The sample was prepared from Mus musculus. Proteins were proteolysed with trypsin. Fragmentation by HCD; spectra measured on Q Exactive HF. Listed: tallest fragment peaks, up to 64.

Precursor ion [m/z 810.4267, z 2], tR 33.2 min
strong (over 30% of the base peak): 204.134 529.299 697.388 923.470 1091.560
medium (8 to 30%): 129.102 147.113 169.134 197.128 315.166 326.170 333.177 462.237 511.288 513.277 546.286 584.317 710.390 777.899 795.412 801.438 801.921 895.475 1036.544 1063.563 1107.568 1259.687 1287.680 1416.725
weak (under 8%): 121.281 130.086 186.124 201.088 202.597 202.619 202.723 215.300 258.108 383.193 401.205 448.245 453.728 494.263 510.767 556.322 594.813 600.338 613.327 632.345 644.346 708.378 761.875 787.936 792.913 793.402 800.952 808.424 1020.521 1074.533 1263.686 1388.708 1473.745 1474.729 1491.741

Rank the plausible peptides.
AEGVRAPNQPAPVEGK 99%

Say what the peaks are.
129.10	y1-18
130.09	y1-17
147.11	y1
169.13	int(PV-28)
186.12	y2-18
197.13	int(PV)
201.09	b2
204.13	y2
258.11	b3
315.17	y3-18
326.17	int(PVE)
333.18	y3
383.19	int(PVEG)
453.73	b9-17(2+)
462.24	b9(2+)
494.26	int(PAPVE)
510.77	b10(2+)
511.29	y5-18
513.28	b5
529.30	y5
546.29	b11(2+)
556.32	a6
584.32	b6
594.81	b12(2+)
600.34	y6
632.35	y12(2+)
644.35	b13(2+)
697.39	y7
710.39	y14(2+)
795.41	b8
801.92	precursor-17(2+)
808.42	y8-17
895.48	a9
923.47	b9
1020.52	b10
1036.54	y10
1063.56	a11
1074.53	b11-17
1091.56	b11
1107.57	y11
1259.69	a13
1263.69	y12
1287.68	b13
1416.73	b14
1473.75	b15

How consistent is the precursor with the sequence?
Theoretical m/z = 810.4286, thus error = -2.4 ppm.

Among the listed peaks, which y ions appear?
y1, y2, y3, y5, y6, y7, y10, y11, y12 and y14.

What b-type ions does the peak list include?
b2, b3, b5, b6, b8, b9, b10, b11, b12, b13, b14 and b15.

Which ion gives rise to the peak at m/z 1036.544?
For m/z 1036.544, the assignment is y10: the last 10 residues (PNQPAPVEGK), charge 1+.